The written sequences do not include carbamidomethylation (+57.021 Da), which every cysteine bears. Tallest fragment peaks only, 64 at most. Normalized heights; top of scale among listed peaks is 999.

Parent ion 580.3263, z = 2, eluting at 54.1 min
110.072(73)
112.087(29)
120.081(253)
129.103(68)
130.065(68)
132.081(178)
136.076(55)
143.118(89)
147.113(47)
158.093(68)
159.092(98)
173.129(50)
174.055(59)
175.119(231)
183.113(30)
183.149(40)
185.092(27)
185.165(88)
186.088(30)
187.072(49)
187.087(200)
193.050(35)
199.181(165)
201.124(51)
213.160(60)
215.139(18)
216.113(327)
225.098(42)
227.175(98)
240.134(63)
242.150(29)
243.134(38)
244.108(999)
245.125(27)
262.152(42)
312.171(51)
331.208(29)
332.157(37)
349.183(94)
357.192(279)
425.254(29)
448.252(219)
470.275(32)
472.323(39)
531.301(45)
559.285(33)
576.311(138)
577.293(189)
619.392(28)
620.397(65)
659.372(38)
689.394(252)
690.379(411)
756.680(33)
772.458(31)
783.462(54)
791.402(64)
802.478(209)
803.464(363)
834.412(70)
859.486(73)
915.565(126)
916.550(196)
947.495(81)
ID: GWLLLQ(deam)VSSR
Conf.: confident, 98%
Mods: deamidation on Q6
Chemical formula: C53H86N14O15
Precursor mass error: -1.4 ppm
Neutral mass: 1158.638 Da
Fragment matches:
112.087,imm R-NH3
158.093,y(1)-NH3
159.092,imm W
175.119,y(1)
199.181,int. LL-CO
215.139,int. LQ(deam)-CO
216.113,a(2)
227.175,int. LL
243.134,int. LQ(deam)
244.108,b(2)
245.125,y(2)-NH3
262.152,y(2)
332.157,y(3)-NH3
349.183,y(3)
357.192,b(3)
448.252,y(4)
470.275,b(4)
559.285,y(5)-H2O
577.293,y(5)
690.379,y(6)
803.464,y(7)
916.550,y(8)

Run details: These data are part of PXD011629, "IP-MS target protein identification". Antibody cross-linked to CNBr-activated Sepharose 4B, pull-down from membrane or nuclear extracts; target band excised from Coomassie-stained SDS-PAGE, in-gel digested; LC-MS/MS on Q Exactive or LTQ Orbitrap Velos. The sample: material: SDS-PAGE gel band of immunoprecipitate; treatment: immunoprecipitation with monoclonal antibody; extract: antibody pull-down, in-gel digest. enzyme=trypsin. Fragmentation | HCD.